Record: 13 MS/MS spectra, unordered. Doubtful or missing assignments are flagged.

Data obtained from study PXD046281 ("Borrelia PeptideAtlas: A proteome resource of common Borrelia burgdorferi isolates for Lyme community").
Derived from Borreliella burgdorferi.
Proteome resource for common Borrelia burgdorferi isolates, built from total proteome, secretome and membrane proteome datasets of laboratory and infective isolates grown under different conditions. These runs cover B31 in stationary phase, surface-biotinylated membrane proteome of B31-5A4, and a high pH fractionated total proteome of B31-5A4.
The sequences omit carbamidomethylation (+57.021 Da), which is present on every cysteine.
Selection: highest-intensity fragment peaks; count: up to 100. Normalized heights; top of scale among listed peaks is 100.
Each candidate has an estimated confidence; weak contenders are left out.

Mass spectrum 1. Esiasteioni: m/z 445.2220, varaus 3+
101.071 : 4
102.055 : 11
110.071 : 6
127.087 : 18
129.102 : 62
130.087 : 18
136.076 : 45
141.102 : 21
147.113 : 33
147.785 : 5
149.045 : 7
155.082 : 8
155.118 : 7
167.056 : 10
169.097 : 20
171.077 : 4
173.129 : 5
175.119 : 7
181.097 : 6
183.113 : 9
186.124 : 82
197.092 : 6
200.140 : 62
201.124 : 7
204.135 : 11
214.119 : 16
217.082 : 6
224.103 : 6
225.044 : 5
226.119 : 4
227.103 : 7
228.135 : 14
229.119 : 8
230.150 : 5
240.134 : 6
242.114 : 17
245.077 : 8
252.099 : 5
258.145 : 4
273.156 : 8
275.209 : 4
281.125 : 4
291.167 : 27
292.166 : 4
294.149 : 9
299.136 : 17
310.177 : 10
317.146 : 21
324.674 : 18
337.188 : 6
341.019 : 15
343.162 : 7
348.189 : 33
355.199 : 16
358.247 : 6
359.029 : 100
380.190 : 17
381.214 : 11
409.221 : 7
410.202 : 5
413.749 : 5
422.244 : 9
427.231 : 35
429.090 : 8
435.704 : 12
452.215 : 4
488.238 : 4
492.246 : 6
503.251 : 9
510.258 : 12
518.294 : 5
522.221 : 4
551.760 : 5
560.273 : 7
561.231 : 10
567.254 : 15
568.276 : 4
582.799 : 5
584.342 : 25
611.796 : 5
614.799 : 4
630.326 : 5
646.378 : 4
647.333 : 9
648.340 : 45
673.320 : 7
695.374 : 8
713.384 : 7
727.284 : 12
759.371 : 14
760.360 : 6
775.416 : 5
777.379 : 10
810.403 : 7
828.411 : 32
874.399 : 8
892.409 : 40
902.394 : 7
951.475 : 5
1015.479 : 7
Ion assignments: imm. E (102.06); y1-H2O (129.10); y1-NH3 (130.09); y1 (147.11); a2 (186.12); b2-NH3 (197.09); b2 (214.12); y2-CH4SO (230.15); y2 (294.15); y5++ (324.67); internal-PEK-H2O (337.19); internal-NID (343.16); internal-PEK (355.20); y3-CH4SO (358.25); y6-H2O++ (380.19); y3 (422.24); y8++ (503.25); y9-NH3++ (551.76); y9++ (560.27); y5-CH4SO (584.34); y5-H2O (630.33); y5 (648.34); y6-CH4SO (713.38); y6-H2O (759.37); y6-NH3 (760.36); y6 (777.38); y7-CH4SO (828.41); y7-H2O (874.40); y7 (892.41)
Proposed sequence: NVNIDEPEKM[+15.9949]K picked at isotope +1
Chance of being right: 99%
Theoretical neutral mass: 1331.6391 Da | Cleavages seen: 8 of 10 | Observed mass: 1332.644 Da (M+1 peak)

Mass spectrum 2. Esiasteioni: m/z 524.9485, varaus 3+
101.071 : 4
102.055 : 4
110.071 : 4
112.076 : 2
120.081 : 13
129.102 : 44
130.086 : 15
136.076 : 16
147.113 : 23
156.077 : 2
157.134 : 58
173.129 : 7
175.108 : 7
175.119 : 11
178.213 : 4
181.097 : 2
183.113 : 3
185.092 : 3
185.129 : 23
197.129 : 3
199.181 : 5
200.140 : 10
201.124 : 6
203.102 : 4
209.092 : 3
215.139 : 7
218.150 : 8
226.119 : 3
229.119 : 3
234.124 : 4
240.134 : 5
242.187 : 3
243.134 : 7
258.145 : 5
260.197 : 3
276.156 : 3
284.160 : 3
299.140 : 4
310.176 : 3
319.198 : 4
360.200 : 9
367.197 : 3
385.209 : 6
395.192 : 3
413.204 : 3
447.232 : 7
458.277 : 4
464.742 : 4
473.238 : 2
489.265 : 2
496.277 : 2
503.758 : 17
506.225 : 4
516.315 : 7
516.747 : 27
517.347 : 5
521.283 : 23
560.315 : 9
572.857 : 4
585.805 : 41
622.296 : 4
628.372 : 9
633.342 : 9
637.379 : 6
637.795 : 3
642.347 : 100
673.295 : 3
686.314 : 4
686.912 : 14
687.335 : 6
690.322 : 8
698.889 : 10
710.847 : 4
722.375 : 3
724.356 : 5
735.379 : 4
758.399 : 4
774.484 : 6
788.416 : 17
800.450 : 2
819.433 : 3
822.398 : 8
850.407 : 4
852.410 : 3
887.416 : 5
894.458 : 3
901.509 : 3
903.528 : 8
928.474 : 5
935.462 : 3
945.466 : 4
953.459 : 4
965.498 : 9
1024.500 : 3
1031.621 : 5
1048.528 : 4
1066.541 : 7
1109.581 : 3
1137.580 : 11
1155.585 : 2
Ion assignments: imm. E (102.06); y1 (175.12); b2 (242.19); b8++ (464.74); b8 (928.47)
Proposed sequence: KIENN[+0.9840]TNIKN[+0.9840]INR
Chance of being right: 20%
Alternative assignments: KIEN[+0.9840]NTNIKN[+0.9840]INR (prob. 15%); KIENN[+0.9840]TNIKNIN[+0.9840]R (prob. 15%); KIENNTN[+0.9840]IKN[+0.9840]INR (prob. 10%)
The peaks do not settle the modification site.
Observed mass: 1571.824 Da

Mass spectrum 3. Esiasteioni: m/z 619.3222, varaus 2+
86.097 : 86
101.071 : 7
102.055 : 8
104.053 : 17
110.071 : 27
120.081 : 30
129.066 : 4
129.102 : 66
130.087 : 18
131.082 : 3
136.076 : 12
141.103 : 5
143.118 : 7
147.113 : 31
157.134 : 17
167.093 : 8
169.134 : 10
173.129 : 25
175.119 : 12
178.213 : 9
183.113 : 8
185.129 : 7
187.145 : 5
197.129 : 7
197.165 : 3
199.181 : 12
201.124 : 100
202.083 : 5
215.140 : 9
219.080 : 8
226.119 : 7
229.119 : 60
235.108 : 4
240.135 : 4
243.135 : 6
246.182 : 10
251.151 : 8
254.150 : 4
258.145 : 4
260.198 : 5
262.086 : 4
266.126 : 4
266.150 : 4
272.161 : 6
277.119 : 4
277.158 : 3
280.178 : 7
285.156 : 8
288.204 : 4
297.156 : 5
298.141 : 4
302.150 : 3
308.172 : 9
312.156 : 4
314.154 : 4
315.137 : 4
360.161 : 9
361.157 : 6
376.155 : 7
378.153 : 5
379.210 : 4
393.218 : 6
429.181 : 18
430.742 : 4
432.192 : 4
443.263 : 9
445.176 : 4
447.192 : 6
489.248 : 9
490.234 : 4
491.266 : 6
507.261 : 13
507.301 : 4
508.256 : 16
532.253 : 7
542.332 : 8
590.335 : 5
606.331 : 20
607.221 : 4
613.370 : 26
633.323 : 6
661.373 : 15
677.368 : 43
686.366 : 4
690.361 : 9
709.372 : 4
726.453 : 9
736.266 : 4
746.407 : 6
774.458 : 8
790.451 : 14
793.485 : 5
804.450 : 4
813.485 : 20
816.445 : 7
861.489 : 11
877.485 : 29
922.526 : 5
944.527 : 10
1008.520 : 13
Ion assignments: imm. L/I (86.10); imm. M (104.05); y1-H2O (129.10); y1-NH3 (130.09); y1 (147.11); internal-IA-CO (157.13); internal-IA (185.13); a2 (201.12); internal-MS (219.08); b2 (229.12); y2 (246.18); internal-SIA-H2O (254.15); internal-NM[+15.9949] (262.09); internal-SIA (272.16); internal-AVN (285.16); b3 (360.16); internal-VNM[+15.9949] (361.16); y3 (393.22); b4-H2O (429.18); internal-AVNM[+15.9949] (432.19); y4-CH4SO (443.26); b4 (447.19); y4-H2O (489.25); y4-NH3 (490.23); y4 (507.26); y4 M+1 (508.26); y5-CH4SO (542.33); y5 (606.33); y6-CH4SO (613.37); y6 (677.37); y7-CH4SO (726.45); y7 (790.45); y8-CH4SO (813.49); y8 (877.49); y9-CH4SO (944.53); y9 (1008.52)
Proposed sequence: DLMSIAVNM[+15.9949]VK picked at isotope +1
Chance of being right: 99%
Theoretical neutral mass: 1235.6254 Da | Cleavages seen: 9 of 10 | Observed mass: 1236.630 Da (M+1 peak)

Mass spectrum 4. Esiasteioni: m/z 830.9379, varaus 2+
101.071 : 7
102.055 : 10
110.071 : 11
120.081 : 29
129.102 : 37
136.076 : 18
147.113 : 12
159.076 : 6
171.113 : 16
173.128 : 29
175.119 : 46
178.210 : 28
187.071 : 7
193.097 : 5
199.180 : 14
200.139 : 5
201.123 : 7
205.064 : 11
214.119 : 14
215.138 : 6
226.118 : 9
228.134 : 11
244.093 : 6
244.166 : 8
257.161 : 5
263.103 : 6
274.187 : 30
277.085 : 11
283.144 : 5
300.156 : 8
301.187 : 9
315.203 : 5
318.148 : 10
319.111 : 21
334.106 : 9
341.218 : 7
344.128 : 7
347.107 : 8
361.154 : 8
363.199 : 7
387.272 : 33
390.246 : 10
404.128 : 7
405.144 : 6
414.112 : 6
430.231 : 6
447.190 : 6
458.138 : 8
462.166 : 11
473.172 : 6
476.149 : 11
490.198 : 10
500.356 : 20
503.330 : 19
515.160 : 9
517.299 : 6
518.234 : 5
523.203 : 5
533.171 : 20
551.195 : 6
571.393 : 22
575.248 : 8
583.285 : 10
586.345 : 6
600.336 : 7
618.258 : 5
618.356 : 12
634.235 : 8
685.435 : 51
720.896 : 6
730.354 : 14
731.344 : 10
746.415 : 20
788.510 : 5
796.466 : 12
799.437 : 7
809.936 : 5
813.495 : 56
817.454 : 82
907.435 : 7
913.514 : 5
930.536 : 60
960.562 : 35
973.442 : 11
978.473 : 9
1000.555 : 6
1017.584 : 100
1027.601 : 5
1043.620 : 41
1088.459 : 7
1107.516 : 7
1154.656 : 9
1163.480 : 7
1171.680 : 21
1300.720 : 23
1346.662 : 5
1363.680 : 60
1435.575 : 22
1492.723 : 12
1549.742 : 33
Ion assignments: imm. Q (101.07); imm. E (102.06); y1 (175.12); internal-GM[+15.9949]E (334.11); y3 (390.25); internal-M[+15.9949]EQ (405.14); internal-GM[+15.9949]EQ (462.17); y4 (503.33); internal-M[+15.9949]EQL (518.23); y10++ (586.35); y5 (618.36); y6 (746.42); y7-H2O (799.44); y7 (817.45); y8-NH3 (913.51); y8 (930.54); y9 (1043.62); y10-NH3 (1154.66); y10 (1171.68); y11 (1300.72)
Proposed sequence: [+42.0106]-LGM[+15.9949]EQLIAQDLSKR picked at isotope +1
Chance of being right: 99%
Theoretical neutral mass: 1658.8662 Da | Cleavages seen: 10 of 13 | Observed mass: 1659.861 Da (M+1 peak)

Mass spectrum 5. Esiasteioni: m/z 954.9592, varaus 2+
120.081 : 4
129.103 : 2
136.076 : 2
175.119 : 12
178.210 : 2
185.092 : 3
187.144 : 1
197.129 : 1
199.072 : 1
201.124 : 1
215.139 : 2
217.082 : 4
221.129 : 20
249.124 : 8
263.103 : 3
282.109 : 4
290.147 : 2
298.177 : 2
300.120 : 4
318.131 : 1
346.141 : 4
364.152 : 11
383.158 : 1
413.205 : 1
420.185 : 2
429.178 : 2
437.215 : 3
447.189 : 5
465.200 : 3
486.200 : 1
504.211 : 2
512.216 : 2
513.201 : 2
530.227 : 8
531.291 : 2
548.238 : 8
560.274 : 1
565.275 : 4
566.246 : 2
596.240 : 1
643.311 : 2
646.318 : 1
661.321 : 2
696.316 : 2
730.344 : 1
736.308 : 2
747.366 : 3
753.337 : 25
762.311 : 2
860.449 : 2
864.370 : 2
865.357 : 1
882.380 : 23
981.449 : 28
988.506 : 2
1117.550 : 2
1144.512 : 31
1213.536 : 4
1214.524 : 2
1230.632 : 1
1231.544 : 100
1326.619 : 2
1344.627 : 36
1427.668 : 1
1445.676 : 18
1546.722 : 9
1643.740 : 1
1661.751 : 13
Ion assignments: none
Proposed sequence: no confident match
Observed mass: 1907.904 Da

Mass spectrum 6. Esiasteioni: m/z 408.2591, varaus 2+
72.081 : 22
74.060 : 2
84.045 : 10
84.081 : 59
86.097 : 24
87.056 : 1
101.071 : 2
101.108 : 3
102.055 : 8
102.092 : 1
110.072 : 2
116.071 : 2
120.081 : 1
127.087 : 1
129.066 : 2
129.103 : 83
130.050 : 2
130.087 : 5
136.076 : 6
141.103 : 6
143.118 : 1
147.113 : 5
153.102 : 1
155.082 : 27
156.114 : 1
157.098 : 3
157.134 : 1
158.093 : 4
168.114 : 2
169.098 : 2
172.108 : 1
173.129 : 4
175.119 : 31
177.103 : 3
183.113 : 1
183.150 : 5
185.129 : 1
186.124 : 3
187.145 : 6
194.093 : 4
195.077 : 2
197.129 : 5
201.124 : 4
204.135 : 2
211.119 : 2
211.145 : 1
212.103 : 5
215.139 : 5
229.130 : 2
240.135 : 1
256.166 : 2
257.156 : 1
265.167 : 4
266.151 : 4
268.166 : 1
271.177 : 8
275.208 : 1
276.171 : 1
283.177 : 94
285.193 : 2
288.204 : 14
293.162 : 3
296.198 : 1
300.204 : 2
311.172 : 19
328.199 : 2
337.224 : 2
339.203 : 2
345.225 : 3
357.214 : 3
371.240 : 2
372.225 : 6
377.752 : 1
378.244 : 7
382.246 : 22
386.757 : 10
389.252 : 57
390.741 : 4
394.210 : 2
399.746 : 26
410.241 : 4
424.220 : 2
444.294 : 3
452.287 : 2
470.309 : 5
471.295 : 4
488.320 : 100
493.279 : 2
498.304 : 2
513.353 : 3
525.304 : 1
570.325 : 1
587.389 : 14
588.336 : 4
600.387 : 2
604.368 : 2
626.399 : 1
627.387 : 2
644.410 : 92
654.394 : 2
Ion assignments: none
Proposed sequence: no reliable match
Observed mass: 814.504 Da

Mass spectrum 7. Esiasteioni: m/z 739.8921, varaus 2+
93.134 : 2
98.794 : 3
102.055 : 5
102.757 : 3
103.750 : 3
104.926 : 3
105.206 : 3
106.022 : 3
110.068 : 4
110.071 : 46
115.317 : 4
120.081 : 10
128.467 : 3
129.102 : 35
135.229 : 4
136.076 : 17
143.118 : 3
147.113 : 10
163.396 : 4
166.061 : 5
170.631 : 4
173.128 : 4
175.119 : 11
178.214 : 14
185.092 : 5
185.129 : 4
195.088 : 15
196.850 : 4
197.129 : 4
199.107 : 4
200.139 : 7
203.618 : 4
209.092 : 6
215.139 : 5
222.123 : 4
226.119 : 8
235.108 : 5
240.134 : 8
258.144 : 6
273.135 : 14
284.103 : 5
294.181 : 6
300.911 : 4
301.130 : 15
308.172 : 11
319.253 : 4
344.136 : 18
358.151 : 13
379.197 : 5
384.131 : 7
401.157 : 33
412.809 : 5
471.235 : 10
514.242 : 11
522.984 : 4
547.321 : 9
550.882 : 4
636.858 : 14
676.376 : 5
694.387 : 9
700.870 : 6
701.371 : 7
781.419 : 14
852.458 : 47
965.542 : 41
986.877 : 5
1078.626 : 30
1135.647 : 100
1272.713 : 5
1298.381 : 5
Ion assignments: imm. H (110.07); imm. F (120.08); imm. Y (136.08); y1 (175.12); internal-IA (185.13); internal-HG (195.09); internal-SF (235.11); internal-HGL (308.17); y5 (547.32); y12++ (636.86); y6-H2O (676.38); y6 (694.39); y7 (781.42); y8 (852.46); y9 (965.54); y10 (1078.63); y11 (1135.65); y12 (1272.71)
Proposed sequence: [+42.0106]-YHGLIASFATSLR picked at isotope +1
Chance of being right: 99%
Theoretical neutral mass: 1476.7725 Da | Cleavages seen: 9 of 12 | Observed mass: 1477.770 Da (M+1 peak)

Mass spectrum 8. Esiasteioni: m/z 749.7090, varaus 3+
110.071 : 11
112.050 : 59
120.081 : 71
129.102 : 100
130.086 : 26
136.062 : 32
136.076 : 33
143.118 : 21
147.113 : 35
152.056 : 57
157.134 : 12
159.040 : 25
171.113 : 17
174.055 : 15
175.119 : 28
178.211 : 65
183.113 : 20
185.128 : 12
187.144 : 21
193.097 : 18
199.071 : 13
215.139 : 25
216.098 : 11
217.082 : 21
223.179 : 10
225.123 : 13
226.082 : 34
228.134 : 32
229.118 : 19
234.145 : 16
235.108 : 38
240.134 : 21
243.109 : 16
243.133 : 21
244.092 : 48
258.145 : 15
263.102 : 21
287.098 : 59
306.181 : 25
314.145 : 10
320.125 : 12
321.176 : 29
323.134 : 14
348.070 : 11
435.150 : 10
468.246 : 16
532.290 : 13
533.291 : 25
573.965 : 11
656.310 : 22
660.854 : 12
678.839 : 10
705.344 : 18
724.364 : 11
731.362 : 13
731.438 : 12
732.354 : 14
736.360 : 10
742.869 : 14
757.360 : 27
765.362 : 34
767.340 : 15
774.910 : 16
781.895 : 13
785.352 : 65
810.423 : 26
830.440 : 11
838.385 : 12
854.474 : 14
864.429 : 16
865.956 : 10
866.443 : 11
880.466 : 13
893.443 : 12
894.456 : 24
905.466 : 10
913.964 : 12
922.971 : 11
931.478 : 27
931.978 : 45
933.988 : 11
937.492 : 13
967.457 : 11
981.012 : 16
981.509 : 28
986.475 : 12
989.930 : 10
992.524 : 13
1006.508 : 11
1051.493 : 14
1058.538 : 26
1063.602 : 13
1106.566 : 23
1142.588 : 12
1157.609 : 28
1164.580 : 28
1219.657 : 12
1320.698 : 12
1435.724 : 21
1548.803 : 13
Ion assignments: y1-H2O (129.10); y1-NH3 (130.09); y1 (147.11); y2 (234.15); y3 (321.18); y12++ (660.85); y7 (765.36); y14++ (774.91); y15++ (810.42); y8 (864.43); y17-NH3++ (922.97); y17++ (931.48); y17++ M+1 (931.98); y18++ (981.01); y18++ M+1 (981.51); y9 (992.52); y10 (1106.57); y11 (1219.66); y12 (1320.70); y13 (1435.72); y14 (1548.80)
Proposed sequence: [+42.0106]-DQVNQALDTINKVTEDVSSK picked at isotope +1
Chance of being right: 60%
Alternative assignments: [+42.0106]-DQ[+0.9840]VNQALDTINKVTEDVSSK (prob. 35%); [+42.0106]-DQVN[+0.9840]QALDTINKVTEDVSSK (prob. 5%)
The 1 Da shift has two readings: isotope or deamidation.
Observed mass: 2246.105 Da (M+1 peak)

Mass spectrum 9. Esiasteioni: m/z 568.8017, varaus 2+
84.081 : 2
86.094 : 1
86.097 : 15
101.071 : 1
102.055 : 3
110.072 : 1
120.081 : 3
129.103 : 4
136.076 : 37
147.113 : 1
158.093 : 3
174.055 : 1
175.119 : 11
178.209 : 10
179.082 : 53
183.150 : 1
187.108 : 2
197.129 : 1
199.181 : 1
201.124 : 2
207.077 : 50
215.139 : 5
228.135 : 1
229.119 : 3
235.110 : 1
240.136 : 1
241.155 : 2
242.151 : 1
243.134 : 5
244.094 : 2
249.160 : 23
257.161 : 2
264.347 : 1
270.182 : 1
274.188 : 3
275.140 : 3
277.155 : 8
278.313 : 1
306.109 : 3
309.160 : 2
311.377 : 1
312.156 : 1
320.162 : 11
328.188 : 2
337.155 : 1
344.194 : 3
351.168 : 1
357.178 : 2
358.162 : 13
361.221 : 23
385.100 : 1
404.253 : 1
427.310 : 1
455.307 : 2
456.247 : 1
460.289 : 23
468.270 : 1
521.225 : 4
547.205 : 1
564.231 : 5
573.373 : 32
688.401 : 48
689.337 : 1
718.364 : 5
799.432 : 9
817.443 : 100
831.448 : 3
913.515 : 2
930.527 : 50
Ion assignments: imm. L/I (86.10); imm. E (102.06); imm. Y (136.08); y1-NH3 (158.09); y1 (175.12); internal-VS (187.11); internal-DL-CO (201.12); internal-LE-CO (215.14); internal-DL (229.12); internal-LE (243.13); y2-NH3 (257.16); y2 (274.19); internal-DLV (328.19); y3-NH3 (344.19); internal-LED (358.16); y3 (361.22); y4 (460.29); y5 (573.37); y6 (688.40); y7-H2O (799.43); y7 (817.44); y8 (930.53)
Proposed sequence: [+42.0106]-YLEDLVSVR picked at isotope +1
Chance of being right: 90%
Theoretical neutral mass: 1134.5921 Da | Cleavages seen: 8 of 8 | Observed mass: 1135.589 Da (M+1 peak)

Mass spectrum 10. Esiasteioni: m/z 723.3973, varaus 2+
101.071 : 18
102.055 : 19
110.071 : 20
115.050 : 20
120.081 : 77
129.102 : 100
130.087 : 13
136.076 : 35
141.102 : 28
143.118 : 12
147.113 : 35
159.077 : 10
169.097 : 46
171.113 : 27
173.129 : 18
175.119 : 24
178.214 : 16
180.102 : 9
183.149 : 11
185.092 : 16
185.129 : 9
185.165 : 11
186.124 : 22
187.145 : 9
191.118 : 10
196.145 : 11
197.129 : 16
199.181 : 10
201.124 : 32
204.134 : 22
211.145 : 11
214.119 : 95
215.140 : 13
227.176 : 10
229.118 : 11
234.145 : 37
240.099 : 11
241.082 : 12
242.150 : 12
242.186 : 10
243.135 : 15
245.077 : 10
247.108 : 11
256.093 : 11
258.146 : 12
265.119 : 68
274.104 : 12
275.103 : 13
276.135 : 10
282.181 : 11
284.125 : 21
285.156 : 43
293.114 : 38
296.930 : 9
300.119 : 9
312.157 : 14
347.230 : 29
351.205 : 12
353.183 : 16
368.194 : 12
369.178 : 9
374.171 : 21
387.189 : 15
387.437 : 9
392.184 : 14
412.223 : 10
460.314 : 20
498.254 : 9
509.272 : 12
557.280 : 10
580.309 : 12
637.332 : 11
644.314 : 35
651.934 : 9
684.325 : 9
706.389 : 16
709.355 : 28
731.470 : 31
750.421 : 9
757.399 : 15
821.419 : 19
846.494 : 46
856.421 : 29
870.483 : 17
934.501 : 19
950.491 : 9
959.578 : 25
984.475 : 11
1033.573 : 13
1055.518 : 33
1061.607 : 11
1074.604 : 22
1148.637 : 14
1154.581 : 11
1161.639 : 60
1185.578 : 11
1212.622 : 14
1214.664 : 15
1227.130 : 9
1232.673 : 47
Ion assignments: y1-H2O (129.10); y1-NH3 (130.09); y1 (147.11); a2 (185.13); y2 (234.15); y3 (347.23); b4-H2O (353.18); y4 (460.31); y7 (731.47); y8 (846.49); y9 (959.58); y10 (1074.60); y11 (1161.64); y12-H2O (1214.66); y12 (1232.67)
Proposed sequence: [+42.0106]-AVASDLDGTLLLSK picked at isotope +1
Chance of being right: 99%
Theoretical neutral mass: 1443.7821 Da | Cleavages seen: 10 of 13 | Observed mass: 1444.780 Da (M+1 peak)

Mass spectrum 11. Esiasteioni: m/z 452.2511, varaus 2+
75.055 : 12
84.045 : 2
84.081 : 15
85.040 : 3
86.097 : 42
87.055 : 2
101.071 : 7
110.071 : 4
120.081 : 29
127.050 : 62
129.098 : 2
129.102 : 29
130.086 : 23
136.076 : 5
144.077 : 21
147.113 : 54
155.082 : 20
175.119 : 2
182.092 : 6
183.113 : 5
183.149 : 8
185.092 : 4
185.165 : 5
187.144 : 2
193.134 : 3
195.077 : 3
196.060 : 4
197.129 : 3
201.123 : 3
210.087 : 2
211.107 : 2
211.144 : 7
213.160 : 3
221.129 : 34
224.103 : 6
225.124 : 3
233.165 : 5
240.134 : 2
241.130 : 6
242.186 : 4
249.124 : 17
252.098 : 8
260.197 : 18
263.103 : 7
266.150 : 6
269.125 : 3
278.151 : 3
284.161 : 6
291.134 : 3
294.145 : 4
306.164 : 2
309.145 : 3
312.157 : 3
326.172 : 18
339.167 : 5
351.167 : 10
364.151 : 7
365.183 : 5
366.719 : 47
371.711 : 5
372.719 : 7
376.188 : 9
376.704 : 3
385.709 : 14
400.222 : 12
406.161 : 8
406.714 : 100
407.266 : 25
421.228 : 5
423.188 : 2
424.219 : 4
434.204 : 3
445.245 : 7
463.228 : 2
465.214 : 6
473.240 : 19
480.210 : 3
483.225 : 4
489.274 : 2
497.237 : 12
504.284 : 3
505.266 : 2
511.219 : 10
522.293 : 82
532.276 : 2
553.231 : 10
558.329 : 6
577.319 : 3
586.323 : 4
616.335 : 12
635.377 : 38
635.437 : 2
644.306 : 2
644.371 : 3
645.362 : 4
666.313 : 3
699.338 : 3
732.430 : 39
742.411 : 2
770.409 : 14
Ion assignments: imm. Q-NH3 (84.05); imm. K-NH3 (84.08); imm. L/I (86.10); imm. Q (101.07); imm. F (120.08); y1-H2O (129.10); y1-NH3 (130.09); y1 (147.11); a2 (240.13); y2-H2O (242.19); y2 (260.20); internal-LN[+0.9840]F (376.19); y3 (407.27); internal-LN[+0.9840]FI (489.27); y4-H2O (504.28); y4-NH3 (505.27); y4 (522.29); y5 (635.38)
Proposed sequence: [+42.0106]-PQLN[+0.9840]FIK picked at isotope +1
Chance of being right: 65%
Alternative assignments: [+42.0106]-PQ[+0.9840]LN[+0.9840]FIK (prob. 25%)
The 1 Da shift has two readings: isotope or deamidation.
Observed mass: 902.488 Da (M+1 peak)

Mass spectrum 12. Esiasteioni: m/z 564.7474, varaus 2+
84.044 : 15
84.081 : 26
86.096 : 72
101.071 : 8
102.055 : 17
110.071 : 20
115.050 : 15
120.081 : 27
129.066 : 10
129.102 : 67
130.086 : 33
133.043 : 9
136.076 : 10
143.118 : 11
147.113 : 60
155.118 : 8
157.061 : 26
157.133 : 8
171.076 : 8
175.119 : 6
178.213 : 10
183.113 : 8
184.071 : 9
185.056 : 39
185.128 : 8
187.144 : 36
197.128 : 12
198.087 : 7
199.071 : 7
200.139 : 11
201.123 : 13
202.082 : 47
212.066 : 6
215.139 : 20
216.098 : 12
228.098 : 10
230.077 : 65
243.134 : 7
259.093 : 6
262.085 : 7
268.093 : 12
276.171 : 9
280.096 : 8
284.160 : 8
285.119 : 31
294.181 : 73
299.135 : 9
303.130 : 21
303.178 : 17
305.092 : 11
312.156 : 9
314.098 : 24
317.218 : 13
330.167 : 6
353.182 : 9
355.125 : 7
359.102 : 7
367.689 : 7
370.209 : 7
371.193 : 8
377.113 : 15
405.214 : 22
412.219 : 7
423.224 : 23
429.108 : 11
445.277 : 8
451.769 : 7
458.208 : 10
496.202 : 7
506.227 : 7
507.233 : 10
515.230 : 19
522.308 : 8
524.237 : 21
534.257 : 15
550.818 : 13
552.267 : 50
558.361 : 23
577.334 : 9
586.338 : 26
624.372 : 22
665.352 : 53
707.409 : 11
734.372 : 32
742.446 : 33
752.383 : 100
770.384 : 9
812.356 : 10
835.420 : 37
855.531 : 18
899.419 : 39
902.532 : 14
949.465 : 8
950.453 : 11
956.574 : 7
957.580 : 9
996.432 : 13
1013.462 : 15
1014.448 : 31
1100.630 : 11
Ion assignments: imm. E-H2O (84.04); imm. K-NH3 (84.08); imm. L/I (86.10); imm. E (102.06); imm. F (120.08); y1-H2O (129.10); y1-NH3 (130.09); y1 (147.11); internal-SL-H2O (183.11); internal-SL (201.12); a2 (202.08); b2-H2O (212.07); internal-LE-CO (215.14); b2 (230.08); internal-LE (243.13); internal-EE (259.09); internal-NM[+15.9949] (262.09); y2-H2O (276.17); y2 (294.18); internal-SLE-H2O (312.16); internal-SLE (330.17); b3-H2O (359.10); y6-H2O++ (367.69); b3 (377.11); y3-H2O (405.21); y3 (423.22); y8++ (507.23); y4-H2O (534.26); y4 (552.27); y5 (665.35); y6-H2O (734.37); y6 (752.38); y7-CH4SO (835.42); y7 (899.42); y8-CH4SO (949.47); y8-NH3 (996.43); y8 (1013.46)
Proposed sequence: N[+0.9840]NM[+15.9949]SLEEFK
Chance of being right: 55%
Alternative assignments: NN[+0.9840]M[+15.9949]SLEEFK (prob. 45%)
The peaks do not settle the modification site.
Observed mass: 1127.480 Da

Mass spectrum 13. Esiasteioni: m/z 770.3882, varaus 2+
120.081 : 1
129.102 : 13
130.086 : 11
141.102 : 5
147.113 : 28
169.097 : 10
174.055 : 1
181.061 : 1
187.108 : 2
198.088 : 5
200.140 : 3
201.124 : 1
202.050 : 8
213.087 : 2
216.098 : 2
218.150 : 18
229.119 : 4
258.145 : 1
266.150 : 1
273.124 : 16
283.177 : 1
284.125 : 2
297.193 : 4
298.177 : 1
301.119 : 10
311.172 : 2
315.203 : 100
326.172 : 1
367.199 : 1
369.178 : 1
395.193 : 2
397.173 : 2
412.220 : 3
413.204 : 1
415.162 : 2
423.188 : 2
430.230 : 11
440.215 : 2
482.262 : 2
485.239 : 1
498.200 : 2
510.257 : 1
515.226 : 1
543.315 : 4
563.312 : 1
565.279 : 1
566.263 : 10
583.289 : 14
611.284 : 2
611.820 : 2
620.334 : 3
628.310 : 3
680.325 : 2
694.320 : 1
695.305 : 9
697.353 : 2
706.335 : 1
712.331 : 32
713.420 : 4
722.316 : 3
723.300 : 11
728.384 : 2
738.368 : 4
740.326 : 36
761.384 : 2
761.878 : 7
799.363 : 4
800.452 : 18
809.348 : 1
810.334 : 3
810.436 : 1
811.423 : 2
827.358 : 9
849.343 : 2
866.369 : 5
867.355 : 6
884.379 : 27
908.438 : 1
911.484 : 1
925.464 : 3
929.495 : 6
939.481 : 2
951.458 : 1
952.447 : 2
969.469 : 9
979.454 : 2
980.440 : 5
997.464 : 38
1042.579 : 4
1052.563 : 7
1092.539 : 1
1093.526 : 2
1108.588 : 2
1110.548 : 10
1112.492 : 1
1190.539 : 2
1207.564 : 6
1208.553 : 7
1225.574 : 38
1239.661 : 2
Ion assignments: none
Proposed sequence: unassigned
Observed mass: 1538.762 Da